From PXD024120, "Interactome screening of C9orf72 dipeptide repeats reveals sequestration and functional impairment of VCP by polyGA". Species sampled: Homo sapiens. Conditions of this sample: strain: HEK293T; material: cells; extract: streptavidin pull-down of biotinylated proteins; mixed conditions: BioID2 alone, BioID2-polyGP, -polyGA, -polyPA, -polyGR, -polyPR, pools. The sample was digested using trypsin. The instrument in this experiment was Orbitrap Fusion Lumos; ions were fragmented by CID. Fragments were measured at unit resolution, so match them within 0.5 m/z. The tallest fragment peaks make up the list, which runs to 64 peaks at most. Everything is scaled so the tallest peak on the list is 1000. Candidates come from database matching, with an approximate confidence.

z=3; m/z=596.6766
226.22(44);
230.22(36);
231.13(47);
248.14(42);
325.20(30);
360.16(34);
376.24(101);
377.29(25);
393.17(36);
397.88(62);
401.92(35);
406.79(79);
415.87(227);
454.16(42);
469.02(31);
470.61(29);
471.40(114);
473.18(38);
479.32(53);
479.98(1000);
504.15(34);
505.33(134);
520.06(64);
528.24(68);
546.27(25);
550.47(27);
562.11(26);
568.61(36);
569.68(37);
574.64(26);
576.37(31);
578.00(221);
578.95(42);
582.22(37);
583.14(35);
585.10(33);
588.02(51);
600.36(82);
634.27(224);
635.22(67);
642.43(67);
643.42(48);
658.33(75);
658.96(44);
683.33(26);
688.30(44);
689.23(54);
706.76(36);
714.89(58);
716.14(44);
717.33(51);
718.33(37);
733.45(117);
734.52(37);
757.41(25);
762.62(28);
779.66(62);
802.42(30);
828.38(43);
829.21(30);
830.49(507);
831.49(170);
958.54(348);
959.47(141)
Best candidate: TEELK(tmt)PQVEEK(tmt)
How sure: 0.99
Elemental formula: C73[13C]8H136N16[15N]2O26
Precursor mass error: -0.1 ppm
Explained intensity: 63%
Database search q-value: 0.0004
Organism: Homo sapiens
Neutral mass: 1787.008 Da
Stretches of unproven order: T1-E2, P6-Q7
Interpreted peaks: 231.13 is b2 | 360.16 is b3 | 376.24 is y1 | 377.29 is y1 iso1 | 415.87 is b5 2+ | 473.18 is b4 | 479.98 is y6 2+ | 505.33 is y2 | 578.00 is b8 2+ | 634.27 is y3 | 635.22 is y3 iso1 | 642.43 is b9 2+ | 733.45 is y4 | 734.52 is y4 iso1 | 830.49 is b5 | 831.49 is b5 iso1 | 958.54 is y6 | 959.47 is y6 iso1